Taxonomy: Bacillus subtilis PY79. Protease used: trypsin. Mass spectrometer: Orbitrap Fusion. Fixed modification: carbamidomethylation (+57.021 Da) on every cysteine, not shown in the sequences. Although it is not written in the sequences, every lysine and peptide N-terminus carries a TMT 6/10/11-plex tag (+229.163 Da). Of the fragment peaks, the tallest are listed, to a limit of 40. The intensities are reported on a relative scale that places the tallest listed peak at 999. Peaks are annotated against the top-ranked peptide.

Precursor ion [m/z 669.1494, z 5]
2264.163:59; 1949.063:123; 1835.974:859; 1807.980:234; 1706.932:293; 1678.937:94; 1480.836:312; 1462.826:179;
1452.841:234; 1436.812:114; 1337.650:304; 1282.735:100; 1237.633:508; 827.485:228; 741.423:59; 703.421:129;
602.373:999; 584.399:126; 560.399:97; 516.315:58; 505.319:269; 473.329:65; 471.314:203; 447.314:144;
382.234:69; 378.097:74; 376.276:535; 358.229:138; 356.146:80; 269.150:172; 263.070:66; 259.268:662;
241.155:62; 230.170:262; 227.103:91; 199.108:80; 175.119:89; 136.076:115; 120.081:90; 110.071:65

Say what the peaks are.
y1+ = 376.28 | y2+ = 505.32 | y3+ = 602.37 | y4+ = 703.42 | b1+ = 358.23 | b2+ = 471.31 | b3+ = 584.40 | b5+ = 827.49 | b9+ = 1282.74 | b11+ = 1480.84 | b13+ = 1706.93 | b14+ = 1835.97 | b15+ = 1949.06 | b18+ = 2264.16 | b11-H2O+ = 1462.83 | a11+ = 1452.84 | a13+ = 1678.94 | a14+ = 1807.98 | internal-PT = 199.11 | internal-EP = 227.10 | internal-DM[+15.9949] = 263.07 | internal-PEE = 356.15 | internal-DM[+15.9949]D = 378.10 | whole tag = 230.17

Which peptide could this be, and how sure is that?
QLLQDLGREPTPEEIAEDM[+15.9949]DLTPEK
Probability: 99%
Alternative assignments: -

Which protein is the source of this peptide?
RNA polymerase sigma factor SigA (sigA, P06224), residues 228 to 252.